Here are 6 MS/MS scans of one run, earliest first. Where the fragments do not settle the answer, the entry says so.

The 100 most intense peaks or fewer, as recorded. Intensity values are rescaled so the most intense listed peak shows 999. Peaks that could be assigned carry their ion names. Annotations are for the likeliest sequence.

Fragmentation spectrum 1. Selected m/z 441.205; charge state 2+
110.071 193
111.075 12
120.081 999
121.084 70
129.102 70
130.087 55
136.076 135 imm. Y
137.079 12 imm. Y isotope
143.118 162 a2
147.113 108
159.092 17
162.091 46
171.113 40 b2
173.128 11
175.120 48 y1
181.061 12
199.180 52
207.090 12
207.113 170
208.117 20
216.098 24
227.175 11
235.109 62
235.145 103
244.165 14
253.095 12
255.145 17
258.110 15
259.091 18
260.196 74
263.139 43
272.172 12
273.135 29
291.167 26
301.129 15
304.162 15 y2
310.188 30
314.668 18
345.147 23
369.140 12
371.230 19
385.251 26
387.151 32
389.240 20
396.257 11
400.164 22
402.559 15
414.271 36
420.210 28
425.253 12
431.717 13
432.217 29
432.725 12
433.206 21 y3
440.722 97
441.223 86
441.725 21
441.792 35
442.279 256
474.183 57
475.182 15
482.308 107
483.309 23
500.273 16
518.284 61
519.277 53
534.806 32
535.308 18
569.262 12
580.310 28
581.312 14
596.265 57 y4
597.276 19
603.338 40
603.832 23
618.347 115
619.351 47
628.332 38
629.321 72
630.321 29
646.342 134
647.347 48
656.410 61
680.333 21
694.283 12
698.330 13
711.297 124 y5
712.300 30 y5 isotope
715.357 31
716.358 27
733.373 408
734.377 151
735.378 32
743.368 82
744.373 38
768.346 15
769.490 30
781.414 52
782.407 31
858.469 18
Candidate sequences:
1) GLDYEER - 0.70
2) anything else - 0.30

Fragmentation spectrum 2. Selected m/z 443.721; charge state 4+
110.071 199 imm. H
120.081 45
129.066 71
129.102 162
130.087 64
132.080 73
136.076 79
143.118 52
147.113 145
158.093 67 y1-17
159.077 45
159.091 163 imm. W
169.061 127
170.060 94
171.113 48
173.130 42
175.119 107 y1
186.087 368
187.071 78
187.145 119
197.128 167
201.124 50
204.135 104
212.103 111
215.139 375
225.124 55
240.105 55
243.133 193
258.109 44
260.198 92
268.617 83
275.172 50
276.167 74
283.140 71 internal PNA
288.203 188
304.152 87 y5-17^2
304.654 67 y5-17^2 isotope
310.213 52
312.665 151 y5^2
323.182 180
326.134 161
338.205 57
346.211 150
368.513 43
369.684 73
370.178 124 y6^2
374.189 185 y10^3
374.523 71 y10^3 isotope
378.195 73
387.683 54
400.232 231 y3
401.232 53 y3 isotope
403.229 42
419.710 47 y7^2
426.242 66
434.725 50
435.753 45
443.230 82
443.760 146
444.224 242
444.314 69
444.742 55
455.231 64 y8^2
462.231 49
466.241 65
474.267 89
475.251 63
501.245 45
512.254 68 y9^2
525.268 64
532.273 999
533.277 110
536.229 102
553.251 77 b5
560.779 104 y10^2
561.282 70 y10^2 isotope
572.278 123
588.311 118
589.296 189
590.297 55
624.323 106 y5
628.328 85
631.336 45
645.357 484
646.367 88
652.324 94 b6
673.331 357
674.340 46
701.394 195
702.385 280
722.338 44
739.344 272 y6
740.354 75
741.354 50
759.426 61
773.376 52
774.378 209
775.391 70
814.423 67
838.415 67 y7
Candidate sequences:
1) WATHGVPNAVN[Deamidated]SHPQR - 0.99
Mods: deamidation on N11 | Molecular formula: C77H114N26O23 | Intensity explained: 22% | Bonds covered: 9 of 15

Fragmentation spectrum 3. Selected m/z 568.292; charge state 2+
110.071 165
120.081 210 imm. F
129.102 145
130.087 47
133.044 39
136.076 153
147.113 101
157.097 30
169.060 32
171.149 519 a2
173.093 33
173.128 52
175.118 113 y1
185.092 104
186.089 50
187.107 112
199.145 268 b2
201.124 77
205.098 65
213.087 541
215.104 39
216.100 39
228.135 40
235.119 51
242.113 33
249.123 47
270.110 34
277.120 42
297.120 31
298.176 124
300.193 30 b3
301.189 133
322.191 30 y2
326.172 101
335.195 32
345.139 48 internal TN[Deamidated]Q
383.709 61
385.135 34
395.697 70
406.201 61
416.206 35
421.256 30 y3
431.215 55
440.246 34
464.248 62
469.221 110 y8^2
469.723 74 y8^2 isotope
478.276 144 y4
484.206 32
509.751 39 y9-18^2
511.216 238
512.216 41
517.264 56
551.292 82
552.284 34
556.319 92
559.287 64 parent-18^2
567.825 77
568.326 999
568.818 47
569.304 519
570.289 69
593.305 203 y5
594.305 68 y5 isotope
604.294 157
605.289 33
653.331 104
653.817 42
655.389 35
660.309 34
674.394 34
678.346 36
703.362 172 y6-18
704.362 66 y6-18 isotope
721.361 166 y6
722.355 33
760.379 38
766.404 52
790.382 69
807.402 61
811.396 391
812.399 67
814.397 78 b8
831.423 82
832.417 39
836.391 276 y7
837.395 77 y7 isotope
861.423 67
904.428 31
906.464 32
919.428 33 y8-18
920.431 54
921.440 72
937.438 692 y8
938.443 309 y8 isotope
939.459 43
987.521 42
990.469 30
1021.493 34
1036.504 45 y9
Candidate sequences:
1) VVTN[Deamidated]QDGVFR - 0.99
Mods: deamidation on N4 | Molecular formula: C49H78N14O17 | Intensity explained: 36% | Bonds covered: 9 of 9

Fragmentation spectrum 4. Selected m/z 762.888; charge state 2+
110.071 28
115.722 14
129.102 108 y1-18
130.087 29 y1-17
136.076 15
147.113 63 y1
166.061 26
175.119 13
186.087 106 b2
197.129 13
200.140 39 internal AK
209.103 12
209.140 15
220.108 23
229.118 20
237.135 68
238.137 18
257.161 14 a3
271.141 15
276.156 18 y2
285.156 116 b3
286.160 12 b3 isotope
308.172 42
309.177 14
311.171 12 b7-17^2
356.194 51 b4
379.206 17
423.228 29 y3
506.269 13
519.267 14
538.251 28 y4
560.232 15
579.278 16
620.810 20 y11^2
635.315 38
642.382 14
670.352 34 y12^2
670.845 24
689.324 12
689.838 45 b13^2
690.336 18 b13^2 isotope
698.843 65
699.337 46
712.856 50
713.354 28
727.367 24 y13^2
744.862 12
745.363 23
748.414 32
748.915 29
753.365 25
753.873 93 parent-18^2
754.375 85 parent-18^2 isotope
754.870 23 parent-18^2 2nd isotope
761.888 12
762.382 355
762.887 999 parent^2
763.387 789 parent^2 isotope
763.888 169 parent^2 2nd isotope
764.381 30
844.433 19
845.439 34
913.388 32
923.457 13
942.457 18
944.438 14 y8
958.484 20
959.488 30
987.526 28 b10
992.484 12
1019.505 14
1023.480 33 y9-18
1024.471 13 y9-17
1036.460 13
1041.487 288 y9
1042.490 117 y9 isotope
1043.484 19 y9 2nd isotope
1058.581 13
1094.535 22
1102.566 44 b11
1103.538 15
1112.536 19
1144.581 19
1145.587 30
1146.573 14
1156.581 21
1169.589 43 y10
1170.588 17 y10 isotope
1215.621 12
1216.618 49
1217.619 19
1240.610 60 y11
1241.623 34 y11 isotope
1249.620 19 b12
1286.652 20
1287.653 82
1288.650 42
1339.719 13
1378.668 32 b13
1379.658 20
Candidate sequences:
1) ANVAKPGLVDDFEK with a sodium ion in place of a proton (+21.982 Da) (unlocalised) - 0.90

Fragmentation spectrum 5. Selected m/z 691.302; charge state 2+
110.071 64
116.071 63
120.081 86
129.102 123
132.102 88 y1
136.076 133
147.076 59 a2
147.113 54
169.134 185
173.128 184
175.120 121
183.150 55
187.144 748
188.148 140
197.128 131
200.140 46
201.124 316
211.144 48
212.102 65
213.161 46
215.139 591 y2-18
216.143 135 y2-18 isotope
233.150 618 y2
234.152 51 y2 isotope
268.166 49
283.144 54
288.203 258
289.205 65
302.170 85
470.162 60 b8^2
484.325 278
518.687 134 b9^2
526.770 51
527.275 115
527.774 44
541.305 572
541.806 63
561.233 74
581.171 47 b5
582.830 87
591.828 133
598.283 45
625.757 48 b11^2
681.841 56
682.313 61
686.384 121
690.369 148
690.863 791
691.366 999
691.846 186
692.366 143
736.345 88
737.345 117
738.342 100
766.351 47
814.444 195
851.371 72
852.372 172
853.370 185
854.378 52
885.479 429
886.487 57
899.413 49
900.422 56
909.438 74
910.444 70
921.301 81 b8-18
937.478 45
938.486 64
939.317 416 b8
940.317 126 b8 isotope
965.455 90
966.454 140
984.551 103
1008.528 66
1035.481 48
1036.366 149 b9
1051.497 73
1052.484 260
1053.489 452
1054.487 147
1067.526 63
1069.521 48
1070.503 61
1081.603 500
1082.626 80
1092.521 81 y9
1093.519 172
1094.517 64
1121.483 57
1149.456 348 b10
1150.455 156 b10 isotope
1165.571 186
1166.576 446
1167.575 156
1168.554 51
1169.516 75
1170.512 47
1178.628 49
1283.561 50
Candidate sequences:
1) SSDC[Carbamidomethyl]MKDDPITL - 0.99
Mods: carbamidomethylation on C4 | Molecular formula: C55H92N14O23S2 | Intensity explained: 20% | Bonds covered: 6 of 11

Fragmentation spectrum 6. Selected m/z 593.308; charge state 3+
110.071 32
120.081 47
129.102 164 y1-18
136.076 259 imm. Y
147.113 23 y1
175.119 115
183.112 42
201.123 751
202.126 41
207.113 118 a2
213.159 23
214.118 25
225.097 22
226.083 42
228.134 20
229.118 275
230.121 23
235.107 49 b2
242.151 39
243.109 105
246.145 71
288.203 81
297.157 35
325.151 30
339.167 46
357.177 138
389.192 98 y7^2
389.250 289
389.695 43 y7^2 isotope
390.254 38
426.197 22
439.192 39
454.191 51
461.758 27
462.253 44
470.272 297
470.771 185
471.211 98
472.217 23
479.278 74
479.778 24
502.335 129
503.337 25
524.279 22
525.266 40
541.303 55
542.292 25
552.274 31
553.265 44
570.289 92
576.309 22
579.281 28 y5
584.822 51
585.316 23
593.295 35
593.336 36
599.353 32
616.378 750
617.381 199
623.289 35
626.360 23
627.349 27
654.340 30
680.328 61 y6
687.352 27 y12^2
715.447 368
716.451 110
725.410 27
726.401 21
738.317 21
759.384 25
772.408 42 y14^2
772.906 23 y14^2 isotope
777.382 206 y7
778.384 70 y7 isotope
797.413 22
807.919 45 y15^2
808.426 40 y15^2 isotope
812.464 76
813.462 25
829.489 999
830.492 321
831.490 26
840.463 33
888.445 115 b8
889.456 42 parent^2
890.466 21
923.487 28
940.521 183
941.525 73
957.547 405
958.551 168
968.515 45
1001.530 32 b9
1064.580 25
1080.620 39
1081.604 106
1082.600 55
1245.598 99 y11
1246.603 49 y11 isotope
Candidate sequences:
1) YAGLKPEELPTCESLK - 0.90
Mods: none | Molecular formula: C79H128N18O26S | Intensity explained: 17% | Bonds covered: 9 of 15

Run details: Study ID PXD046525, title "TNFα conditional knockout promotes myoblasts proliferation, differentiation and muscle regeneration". Sample source (organism): Mus musculus. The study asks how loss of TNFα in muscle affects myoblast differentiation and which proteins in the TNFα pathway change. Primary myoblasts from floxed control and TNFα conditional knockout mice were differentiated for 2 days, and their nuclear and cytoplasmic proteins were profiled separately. Experimental condition: material: primary myoblasts; genotype: floxed control (Tnf flox); time: 2 days differentiation; extract: cytoplasmic protein fraction. Proteins were digested with trypsin. The instrument was Orbitrap Exploris 480, and the fragmentation method was HCD.